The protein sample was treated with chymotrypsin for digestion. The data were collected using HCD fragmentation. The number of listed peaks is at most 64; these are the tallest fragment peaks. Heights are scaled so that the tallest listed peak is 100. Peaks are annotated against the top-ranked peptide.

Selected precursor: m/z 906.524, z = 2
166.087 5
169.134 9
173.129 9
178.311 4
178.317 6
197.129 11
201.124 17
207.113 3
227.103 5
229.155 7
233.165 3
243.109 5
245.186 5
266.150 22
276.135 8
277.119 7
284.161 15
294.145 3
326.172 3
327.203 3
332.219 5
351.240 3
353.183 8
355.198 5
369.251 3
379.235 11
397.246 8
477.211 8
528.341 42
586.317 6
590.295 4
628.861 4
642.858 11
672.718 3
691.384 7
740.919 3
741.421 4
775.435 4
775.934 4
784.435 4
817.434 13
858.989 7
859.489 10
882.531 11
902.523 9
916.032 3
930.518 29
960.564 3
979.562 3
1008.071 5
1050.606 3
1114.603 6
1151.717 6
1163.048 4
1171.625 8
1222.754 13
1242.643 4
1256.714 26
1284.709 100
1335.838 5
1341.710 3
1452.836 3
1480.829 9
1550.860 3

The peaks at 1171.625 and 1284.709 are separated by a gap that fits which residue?
It works out to 113.084, which fits leucine or isoleucine (L/I) (residue mass 113.084).

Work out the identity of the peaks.
245.19,y2 +LL
332.22,y3 +S
528.34,y5 +PV
882.53,y9
1151.72,y11 +RL
1222.75,y12 +A
1335.84,y13 +I
477.21,b4
590.30,b5 +I
817.43,b7 +AR
930.52,b8 +L
1114.60,b10 +PS
1171.63,b11 +G
586.32,b11(2+)
1284.71,b12 +L
642.86,b12(2+)
691.38,b13(2+) +P
1480.83,b14 +V
740.92,b14(2+)
784.44,b15(2+) +S
775.44,b15-18(2+)
207.11,a2
902.52,a8
1256.71,a12
1452.84,a14
169.13,int. PV-28
173.13,int. SL-28
197.13,int. PV
201.12,int. SL
243.11,int. NQ
266.15,int. PVS-18
284.16,int. PVS
355.20,int. LPSG
397.25,int. LPVS
741.42,b14(2+) 13C
775.93,b15-18(2+) 13C

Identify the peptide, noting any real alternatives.
SFNQIARLPSGLPVSLL, confident, 99%

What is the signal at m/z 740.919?
The m/z 740.919 peak is b14(2+), meaning the first 14 residues (SFNQIARLPSGLPV), charge 2+.

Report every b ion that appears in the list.
b4, b5, b7, b8, b10, b11, b12, b13, b14 and b15.

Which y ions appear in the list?
y2, y3, y5, y9, y11, y12 and y13.